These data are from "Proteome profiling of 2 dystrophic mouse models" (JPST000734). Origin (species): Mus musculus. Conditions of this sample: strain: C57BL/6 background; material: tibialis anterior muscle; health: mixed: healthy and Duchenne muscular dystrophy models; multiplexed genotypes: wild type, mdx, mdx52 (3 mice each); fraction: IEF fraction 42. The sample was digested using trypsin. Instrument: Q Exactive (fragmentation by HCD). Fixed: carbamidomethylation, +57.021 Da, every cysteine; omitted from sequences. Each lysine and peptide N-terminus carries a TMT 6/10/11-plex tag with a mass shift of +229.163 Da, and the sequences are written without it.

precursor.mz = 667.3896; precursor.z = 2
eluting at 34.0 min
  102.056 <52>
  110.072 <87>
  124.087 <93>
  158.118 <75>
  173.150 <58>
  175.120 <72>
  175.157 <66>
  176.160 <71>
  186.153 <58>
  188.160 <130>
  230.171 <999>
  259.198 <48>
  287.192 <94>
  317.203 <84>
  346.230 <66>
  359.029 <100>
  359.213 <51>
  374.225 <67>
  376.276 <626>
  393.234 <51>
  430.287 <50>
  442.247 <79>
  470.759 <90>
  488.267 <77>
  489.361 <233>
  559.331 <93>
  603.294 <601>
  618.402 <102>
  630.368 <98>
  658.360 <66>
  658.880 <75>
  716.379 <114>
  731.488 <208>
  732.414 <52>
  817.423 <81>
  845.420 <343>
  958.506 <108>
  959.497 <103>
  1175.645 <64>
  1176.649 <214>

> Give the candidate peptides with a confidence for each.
{"GSNDLEIK": "almost certain"}

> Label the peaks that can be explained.
102.056: Imm-E | 230.171: whole tag | 259.198: a1 | 287.192: b1 | 346.230: a2 | 374.225: b2 | 376.276: y1 | 488.267: b3 | 489.361: y2 | 603.294: b4 | 618.402: y3 | 658.880: precursor-NH3++ | 716.379: b5 | 731.488: y4 | 817.423: a6 | 845.420: b6 | 958.506: b7

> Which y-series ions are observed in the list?
y1, y2, y3 and y4.